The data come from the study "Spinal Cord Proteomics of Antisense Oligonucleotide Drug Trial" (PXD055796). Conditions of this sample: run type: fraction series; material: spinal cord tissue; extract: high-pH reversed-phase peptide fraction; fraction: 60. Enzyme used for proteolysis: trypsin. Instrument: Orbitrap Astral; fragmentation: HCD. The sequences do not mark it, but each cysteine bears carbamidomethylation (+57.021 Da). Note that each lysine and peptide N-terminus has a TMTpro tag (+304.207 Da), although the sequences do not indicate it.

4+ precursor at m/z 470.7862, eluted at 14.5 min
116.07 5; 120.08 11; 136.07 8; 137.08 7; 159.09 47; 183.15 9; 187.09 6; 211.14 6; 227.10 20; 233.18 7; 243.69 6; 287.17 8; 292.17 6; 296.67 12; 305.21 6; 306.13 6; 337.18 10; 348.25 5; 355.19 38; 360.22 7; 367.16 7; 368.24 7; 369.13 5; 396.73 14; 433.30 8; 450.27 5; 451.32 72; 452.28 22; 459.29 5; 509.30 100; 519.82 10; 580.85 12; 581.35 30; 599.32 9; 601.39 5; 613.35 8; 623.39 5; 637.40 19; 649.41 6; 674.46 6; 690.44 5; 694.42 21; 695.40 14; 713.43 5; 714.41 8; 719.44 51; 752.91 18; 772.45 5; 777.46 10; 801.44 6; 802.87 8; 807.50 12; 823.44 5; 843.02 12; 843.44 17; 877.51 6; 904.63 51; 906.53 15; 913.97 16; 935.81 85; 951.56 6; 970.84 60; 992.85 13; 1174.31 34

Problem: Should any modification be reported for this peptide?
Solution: Nope.

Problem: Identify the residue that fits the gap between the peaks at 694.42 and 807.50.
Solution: The distance between the peaks is 113.08, which fits the residue mass of leucine or isoleucine (L/I), 113.08.

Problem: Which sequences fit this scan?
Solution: FGPIPLGSLGWK (0.99)

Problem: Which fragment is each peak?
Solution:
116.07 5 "n/a"; 120.08 11 "immonium F"; 136.07 8 "n/a"; 137.08 7 "n/a"; 159.09 47 "immonium W"; 183.15 9 "n/a"; 187.09 6 "n/a"; 211.14 6 "n/a"; 227.10 20 "n/a"; 233.18 7 "n/a"; 243.69 6 "n/a"; 287.17 8 "n/a"; 292.17 6 "n/a"; 296.67 12 "n/a"; 305.21 6 "cleaved tag"; 306.13 6 "n/a"; 337.18 10 "n/a"; 348.25 5 "n/a"; 355.19 38 "PLGS internal"; 360.22 7 "n/a"; 367.16 7 "n/a"; 368.24 7 "n/a"; 369.13 5 "n/a"; 396.73 14 "n/a"; 433.30 8 "n/a"; 450.27 5 "n/a"; 451.32 72 "y1"; 452.28 22 "b1"; 459.29 5 "n/a"; 509.30 100 "b2"; 519.82 10 "n/a"; 580.85 12 "n/a"; 581.35 30 "y8++"; 599.32 9 "n/a"; 601.39 5 "n/a"; 613.35 8 "n/a"; 623.39 5 "n/a"; 637.40 19 "y2"; 649.41 6 "n/a"; 674.46 6 "n/a"; 690.44 5 "n/a"; 694.42 21 "y3"; 695.40 14 "n/a"; 713.43 5 "n/a"; 714.41 8 "n/a"; 719.44 51 "b4"; 752.91 18 "n/a"; 772.45 5 "n/a"; 777.46 10 "n/a"; 801.44 6 "n/a"; 802.87 8 "n/a"; 807.50 12 "y4"; 823.44 5 "n/a"; 843.02 12 "n/a"; 843.44 17 "n/a"; 877.51 6 "y5-NH3"; 904.63 51 "n/a"; 906.53 15 "n/a"; 913.97 16 "n/a"; 935.81 85 "n/a"; 951.56 6 "y6"; 970.84 60 "n/a"; 992.85 13 "n/a"; 1174.31 34 "n/a"

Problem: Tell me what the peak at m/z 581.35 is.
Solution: m/z 581.35, ion y8++, the last 8 residues (PLGSLGWK), charge 2+.

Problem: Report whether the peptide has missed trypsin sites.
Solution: No missed cleavages.